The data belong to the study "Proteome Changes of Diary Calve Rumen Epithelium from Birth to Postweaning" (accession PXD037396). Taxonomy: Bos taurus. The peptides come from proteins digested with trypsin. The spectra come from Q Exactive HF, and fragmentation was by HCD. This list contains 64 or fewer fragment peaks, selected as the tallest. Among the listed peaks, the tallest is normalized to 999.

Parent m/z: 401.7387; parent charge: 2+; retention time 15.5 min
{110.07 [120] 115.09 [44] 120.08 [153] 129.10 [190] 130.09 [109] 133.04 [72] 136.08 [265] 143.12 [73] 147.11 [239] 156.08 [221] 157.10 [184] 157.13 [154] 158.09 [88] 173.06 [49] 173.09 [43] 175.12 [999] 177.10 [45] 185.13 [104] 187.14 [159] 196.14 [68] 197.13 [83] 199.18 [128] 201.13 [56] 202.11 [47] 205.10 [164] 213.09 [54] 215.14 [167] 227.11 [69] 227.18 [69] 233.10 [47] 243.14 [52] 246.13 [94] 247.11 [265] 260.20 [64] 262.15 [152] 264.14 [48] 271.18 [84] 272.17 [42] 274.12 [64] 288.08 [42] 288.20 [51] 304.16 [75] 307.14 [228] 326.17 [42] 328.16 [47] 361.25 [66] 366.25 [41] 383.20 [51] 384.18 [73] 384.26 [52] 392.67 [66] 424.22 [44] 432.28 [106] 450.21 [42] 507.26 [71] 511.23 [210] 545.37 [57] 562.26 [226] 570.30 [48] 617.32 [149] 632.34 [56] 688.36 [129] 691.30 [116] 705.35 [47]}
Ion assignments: y1-H2O 129.10; y1-NH3 130.09; y1 147.11; y2 260.20; y3 361.25; b4-H2O 424.22; y4 432.28; y5 545.37
Best match: QELATLK (prob. 90%)
PTMs: none | Calculated monoisotopic mass: 801.4596 Da | Mass error: +4.0 ppm | Matched intensity: 12% | Source protein: General vesicular transport factor p115 (USO1, P41541) | Location: 791-797 | Observed mass: 801.463 Da